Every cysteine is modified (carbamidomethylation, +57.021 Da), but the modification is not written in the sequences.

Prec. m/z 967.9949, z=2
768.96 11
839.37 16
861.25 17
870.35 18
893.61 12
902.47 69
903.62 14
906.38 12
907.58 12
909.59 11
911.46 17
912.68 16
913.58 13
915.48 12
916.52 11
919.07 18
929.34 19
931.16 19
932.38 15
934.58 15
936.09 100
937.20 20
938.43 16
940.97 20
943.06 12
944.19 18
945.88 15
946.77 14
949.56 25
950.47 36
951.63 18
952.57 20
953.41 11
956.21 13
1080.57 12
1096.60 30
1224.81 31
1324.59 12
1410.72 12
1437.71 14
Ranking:
1) ALVDVLEDKLKGEMM(ox)DL	tentative, 40%
2) ALVDVLEDKLKGEM(ox)MDL	tentative, 40%
3) ALVDVIEDKLKGEMM(ox)DL	doubtful, 15%
Interpreted peaks (first sequence):
mz,ion
768.96,y13^2
839.37,y7
902.47,b16^2
952.57,y8
953.41,y8 iso1
1080.57,y9
1096.60,b10
1224.81,b11
1324.59,y11
1410.72,b13
1437.71,y12

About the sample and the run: Taxonomy: Homo sapiens. Sample conditions: method: Orbitrap Fusion Lumos, chymotrypsin digest, CID. Proteins were cut into peptides with chymotrypsin. Peptide fragmentation: CID. Expect fragment mass errors of up to 0.5 m/z.